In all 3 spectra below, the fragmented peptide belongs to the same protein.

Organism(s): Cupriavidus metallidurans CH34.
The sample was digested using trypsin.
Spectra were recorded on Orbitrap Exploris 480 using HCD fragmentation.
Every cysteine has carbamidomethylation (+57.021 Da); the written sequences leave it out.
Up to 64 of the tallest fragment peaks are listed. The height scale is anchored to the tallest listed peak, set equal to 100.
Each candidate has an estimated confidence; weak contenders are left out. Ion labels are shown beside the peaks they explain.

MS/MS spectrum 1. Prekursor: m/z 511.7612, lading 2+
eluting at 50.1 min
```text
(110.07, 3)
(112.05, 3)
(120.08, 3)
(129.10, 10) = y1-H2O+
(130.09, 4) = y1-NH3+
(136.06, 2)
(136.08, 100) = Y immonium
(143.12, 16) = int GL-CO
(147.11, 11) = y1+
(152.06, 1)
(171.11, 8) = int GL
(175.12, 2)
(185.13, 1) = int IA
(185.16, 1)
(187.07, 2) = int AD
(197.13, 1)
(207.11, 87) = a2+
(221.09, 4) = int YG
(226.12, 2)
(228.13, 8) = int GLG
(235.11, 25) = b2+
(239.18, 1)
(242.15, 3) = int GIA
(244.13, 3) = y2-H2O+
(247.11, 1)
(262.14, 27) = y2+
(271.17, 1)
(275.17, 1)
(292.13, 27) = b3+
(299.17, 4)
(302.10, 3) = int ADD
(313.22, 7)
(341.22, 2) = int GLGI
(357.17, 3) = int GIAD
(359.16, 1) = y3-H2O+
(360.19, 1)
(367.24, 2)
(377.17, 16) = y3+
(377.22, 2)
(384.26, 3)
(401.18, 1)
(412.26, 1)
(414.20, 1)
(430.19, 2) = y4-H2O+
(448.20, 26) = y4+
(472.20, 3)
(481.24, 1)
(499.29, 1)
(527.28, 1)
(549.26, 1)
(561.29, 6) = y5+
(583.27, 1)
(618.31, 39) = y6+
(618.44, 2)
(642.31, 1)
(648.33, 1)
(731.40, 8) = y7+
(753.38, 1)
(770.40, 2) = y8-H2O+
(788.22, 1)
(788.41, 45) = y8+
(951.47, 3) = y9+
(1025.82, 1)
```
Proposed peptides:
1. AYGLGIADDK	high

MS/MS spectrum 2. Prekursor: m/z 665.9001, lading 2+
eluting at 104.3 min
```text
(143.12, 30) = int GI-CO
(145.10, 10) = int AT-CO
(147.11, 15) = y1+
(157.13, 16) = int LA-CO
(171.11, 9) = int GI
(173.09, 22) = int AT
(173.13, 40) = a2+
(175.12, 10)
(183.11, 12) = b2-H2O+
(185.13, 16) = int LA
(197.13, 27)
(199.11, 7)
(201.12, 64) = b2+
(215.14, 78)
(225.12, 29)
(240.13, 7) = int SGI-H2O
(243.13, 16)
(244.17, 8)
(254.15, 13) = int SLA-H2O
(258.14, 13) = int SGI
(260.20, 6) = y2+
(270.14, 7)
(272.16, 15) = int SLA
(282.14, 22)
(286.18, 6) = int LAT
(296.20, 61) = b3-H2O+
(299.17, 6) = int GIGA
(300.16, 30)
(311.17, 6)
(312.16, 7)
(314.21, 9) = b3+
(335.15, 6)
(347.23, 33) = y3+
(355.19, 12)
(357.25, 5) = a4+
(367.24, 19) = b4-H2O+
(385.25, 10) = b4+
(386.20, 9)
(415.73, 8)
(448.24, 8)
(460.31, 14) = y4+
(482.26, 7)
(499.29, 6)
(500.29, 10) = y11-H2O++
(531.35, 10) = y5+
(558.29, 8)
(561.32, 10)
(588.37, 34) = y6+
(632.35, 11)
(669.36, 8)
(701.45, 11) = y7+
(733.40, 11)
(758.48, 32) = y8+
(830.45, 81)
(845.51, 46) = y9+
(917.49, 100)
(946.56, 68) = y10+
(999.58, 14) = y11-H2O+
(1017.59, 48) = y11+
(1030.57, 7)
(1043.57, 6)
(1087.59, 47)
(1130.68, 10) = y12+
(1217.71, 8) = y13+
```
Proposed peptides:
1. LSLATSGIGAISLK	high

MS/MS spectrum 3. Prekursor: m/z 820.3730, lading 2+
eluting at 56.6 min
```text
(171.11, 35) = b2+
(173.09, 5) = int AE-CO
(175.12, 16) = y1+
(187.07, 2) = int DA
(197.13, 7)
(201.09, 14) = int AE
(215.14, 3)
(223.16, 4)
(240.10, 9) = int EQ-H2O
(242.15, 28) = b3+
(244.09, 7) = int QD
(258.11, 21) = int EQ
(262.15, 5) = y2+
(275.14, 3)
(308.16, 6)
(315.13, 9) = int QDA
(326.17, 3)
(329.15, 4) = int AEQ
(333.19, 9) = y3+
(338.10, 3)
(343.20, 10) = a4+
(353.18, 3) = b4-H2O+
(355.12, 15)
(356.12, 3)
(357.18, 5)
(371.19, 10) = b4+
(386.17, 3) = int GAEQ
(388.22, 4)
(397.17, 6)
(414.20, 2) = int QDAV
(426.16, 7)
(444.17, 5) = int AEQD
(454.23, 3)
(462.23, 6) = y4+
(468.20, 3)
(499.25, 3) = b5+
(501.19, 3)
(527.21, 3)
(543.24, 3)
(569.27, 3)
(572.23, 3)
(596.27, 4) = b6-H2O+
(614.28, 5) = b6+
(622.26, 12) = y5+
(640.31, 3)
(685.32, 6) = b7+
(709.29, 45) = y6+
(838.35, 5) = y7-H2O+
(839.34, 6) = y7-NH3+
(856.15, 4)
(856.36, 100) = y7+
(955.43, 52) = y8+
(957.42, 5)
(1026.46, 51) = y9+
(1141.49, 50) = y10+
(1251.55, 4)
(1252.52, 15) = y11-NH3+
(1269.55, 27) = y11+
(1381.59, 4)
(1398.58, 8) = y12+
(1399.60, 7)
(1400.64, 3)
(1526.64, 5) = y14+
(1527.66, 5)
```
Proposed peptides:
1. LGAEQDAVFSCEASR	high

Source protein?
Carboxypeptidase G2 (CPDG2) (Rmet_0024, Q1LSG6).

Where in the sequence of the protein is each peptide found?
AYGLGIADDK (152-161), LGAEQDAVFSCEASR (207-221), LSLATSGIGAISLK (227-240).

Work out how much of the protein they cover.
39 of 438 residues; coverage 9%.